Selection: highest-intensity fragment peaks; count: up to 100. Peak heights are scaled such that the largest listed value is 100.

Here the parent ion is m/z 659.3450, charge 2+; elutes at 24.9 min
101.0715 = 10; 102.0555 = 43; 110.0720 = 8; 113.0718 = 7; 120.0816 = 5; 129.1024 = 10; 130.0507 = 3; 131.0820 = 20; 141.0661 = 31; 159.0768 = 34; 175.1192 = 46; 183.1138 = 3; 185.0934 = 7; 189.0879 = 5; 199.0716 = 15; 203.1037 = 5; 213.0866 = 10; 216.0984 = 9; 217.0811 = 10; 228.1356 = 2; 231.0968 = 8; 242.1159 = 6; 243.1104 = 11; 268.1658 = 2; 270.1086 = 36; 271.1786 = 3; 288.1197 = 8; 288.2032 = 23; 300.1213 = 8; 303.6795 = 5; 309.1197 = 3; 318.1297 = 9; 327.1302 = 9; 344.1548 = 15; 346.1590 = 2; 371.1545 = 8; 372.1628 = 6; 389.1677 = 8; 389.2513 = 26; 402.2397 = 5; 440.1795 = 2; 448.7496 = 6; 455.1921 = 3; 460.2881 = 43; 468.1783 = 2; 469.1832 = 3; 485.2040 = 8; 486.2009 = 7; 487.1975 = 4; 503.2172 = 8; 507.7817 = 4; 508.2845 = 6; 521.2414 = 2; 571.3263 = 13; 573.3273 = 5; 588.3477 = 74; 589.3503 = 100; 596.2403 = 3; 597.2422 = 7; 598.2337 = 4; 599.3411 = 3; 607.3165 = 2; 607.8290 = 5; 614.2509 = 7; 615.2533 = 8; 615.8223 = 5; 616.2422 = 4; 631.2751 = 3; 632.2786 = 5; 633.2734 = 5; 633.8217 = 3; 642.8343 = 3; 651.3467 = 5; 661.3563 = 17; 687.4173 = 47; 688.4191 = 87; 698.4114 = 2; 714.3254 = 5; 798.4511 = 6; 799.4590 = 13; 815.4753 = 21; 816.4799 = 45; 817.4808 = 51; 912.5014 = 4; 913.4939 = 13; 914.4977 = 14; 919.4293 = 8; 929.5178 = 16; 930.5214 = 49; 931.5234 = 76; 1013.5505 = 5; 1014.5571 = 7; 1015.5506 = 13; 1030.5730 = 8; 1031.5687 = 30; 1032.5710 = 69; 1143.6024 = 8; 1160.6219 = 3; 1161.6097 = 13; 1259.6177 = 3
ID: ASETNQVQATIR 99%
Chemical formula: C53H92N18O21
Matched intensity: 38%
Bonds covered: 10 of 11
Interpreted peaks:
Imm-Q: 101.07
Imm-E: 102.06
a2: 131.08
b2-H2O: 141.07
b2: 159.08
y1: 175.12
b3-H2O: 270.11
y2-NH3: 271.18
b3: 288.12
y2: 288.20
int(SET-H2O): 300.12
int(SET): 318.13
int(TNQ): 344.15
b4-H2O: 371.15
b4: 389.17
y3: 389.25
y4: 460.29
b5-H2O: 485.20
y5-NH3: 571.33
y5: 588.35
b6: 631.28
y6: 687.42
y7-NH3: 798.45
y7: 815.48
y8: 929.52
y9: 1030.57

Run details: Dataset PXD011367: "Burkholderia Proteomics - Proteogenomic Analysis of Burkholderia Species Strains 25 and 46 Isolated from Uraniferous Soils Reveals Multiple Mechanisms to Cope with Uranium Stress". The sample analysed here came from Burkholderia sp. H5.7(2011). Sample details: strain: SRS-46; genome: SAMN08567954; material: cells; treatment: untreated (no uranium); dose: 0 µM uranium; time: 1 day; medium: 4 M medium with 0.04% yeast extract. The digest was prepared with trypsin. Instrument | Q Exactive.